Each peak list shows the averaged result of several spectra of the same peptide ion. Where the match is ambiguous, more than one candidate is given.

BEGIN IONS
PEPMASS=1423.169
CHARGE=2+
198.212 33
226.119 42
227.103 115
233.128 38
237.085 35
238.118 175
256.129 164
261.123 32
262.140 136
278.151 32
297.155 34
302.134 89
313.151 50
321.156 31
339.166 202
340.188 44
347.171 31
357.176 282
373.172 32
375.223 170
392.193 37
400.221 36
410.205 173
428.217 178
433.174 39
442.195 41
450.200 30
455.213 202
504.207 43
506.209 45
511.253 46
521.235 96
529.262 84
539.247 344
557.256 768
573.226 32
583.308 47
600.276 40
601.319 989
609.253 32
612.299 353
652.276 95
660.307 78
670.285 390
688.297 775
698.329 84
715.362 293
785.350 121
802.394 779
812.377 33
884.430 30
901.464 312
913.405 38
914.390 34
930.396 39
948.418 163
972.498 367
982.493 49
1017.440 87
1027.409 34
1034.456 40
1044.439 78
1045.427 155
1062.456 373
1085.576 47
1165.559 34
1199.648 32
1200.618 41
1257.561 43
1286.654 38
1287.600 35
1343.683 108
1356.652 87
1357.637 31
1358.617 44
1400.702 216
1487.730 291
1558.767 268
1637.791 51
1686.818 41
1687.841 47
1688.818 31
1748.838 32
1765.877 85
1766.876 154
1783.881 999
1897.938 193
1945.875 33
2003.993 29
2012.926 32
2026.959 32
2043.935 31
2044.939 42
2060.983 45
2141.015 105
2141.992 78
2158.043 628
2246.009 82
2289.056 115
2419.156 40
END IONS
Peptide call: PSATAEMPYNPQASGGSNLAVSNPELDK - 99%
Elemental formula: C120H189N33O45S; Share of listed intensity explained: 86%; Bonds covered: 22 of 27; Organism: Escherichia coli; Order taken from the database: P1-A3, S17-N18, P24-E25, D27-K28
Matched peaks: [(226.119, "int. PQ"), (227.103, "int. PE"), (233.128, "int. PY-28"), (238.118, "b3-18"), (256.129, "b3"), (261.123, "int. PY"), (262.140, "y2"), (297.155, "int. PQA"), (302.134, "int. TAE"), (339.166, "b4-18"), (340.188, "int. PEL"), (357.176, "b4"), (373.172, "int. ATAE"), (375.223, "y3"), (400.221, "a5"), (410.205, "b5-18"), (428.217, "b5"), (433.174, "int. TAEM"), (455.213, "int. PELD"), (506.209, "int. MPYN"), (529.262, "a6"), (539.247, "b6-18"), (557.256, "b6"), (583.308, "y5-18"), (600.276, "int. PYNPQ"), (601.319, "y5"), (660.307, "a7"), (670.285, "b7-18"), (688.297, "b7"), (698.329, "y6-17"), (715.362, "y6"), (785.350, "b8"), (802.394, "y7"), (884.430, "y8-17"), (901.464, "y8"), (930.396, "b9-18"), (948.418, "b9"), (972.498, "y9"), (1034.456, "a10"), (1044.439, "b10-18"), (1045.427, "b10-17"), (1062.456, "b10"), (1085.576, "y10"), (1286.654, "y12"), (1343.683, "y13"), (1358.617, "b13"), (1400.702, "y14"), (1487.730, "y15"), (1558.767, "y16"), (1686.818, "y17"), (1687.841, "y17 isotope"), (1688.818, "y17 2nd isotope"), (1765.877, "y18-18"), (1766.876, "y18-17"), (1783.881, "y18"), (1897.938, "y19"), (2043.935, "b21"), (2044.939, "b21 isotope"), (2060.983, "y20"), (2141.015, "y21-17"), (2141.992, "y21-17 isotope"), (2158.043, "y21"), (2289.056, "y22")]

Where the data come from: The sample analysed here came from Escherichia coli. Spectra were acquired by HCD fragmentation.